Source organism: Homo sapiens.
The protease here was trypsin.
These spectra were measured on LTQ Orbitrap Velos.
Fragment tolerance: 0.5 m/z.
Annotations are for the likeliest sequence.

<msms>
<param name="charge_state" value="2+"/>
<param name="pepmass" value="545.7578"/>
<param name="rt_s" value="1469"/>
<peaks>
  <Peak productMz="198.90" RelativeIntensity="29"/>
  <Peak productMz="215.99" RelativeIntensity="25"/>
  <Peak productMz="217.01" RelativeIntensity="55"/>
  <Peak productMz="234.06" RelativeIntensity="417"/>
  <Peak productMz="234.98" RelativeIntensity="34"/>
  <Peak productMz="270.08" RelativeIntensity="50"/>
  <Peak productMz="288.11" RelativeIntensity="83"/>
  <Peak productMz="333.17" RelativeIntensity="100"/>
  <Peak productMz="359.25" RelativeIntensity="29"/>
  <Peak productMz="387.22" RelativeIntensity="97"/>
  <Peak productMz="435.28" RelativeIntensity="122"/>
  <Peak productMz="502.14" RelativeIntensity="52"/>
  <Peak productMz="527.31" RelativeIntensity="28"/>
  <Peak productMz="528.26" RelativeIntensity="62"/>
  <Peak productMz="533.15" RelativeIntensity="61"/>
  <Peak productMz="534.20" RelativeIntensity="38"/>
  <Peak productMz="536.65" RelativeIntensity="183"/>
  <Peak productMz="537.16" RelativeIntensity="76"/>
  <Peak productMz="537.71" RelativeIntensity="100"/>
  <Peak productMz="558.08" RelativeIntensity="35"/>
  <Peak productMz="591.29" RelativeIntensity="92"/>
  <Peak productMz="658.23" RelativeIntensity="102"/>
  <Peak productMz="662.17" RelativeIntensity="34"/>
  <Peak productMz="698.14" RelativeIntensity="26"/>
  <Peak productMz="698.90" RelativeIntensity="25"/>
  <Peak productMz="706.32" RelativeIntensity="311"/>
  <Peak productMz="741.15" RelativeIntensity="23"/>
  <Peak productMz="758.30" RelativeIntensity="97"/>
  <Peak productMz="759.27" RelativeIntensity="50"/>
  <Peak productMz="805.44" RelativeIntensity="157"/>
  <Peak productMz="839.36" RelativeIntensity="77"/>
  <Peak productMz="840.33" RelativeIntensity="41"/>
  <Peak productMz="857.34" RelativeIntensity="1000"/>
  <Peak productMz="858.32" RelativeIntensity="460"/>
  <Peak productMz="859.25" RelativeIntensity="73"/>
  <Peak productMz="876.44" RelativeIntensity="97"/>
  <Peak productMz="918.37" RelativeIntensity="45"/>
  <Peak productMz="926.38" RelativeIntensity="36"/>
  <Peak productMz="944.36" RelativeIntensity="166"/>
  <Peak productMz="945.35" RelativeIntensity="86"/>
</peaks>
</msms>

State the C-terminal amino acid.
Q = glutamine.

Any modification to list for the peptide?
Modifications to report: none.

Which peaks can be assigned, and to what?
215.99  y2-H2O
217.01  y2-NH3
234.06  y2
333.17  y3
533.15  y5
536.65  p-H2O++
558.08  b5
662.17  y6
758.30  b7
759.27  b7 13C
839.36  b8-H2O
840.33  b8-H2O 13C
857.34  b8
858.32  b8 13C
926.38  b9-H2O
944.36  b9
945.35  b9 13C

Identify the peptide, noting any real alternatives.
EPCVESLVSQ
Match confidence: very high
Alternatives: none found

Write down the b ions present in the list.
b5, b7, b8 and b9.

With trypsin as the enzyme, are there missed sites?
It has none.

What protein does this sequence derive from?
Apolipoprotein A-II (APOA2, P02652), residues 27 to 36.

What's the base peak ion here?
The ion b8 gives the peak at m/z 857.34; it corresponds to the first 8 residues (EPCVESLV), charge 1+.